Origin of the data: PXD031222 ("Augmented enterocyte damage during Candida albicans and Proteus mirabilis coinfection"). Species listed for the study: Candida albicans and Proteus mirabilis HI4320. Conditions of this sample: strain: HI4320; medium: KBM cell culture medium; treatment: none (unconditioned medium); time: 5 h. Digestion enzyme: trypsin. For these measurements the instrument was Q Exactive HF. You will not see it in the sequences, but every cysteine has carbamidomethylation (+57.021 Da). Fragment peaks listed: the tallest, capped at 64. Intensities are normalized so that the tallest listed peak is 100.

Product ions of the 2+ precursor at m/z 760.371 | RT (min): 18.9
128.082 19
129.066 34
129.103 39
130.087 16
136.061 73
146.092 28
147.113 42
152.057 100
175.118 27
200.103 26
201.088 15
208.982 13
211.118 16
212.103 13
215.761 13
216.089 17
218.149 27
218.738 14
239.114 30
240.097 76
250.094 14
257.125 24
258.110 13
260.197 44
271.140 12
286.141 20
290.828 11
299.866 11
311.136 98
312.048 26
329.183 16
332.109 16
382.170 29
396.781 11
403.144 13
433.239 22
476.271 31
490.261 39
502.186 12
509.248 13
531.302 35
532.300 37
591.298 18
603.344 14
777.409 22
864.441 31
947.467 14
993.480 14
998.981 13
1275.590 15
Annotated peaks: 147.113: y(1) +K, 218.149: y(2) +A, 433.239: y(4) +SQ, 490.261: y(5) +G, 603.344: y(6) +L, 777.409: y(8) +SS, 864.441: y(9) +S, 993.480: y(10) +E, 257.125: b(2) +QQ, 129.103: y(1)-H2O, 130.087: y(1)-NH3, 329.183: y(3)-NH3, 239.114: b(2)-H2O, 240.097: b(2)-NH3, 311.136: b(3)-NH3, 382.170: b(4)-NH3, 509.248: b(5)-H2O, 271.140: internal QAA
Possible identities:
#1 QQAAQESSSLGSQAK | secure, 99%
Mods: none
Monoisotopic mass: 1518.7274 Da
Matched intensity: 43%
Bonds covered: 9 of 14
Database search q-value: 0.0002
Protein match: Alanine--tRNA ligase (alaS, B4EUV7)
Residues: 752-766
Order not shown by the fragments: A3-Q5, S12-Q13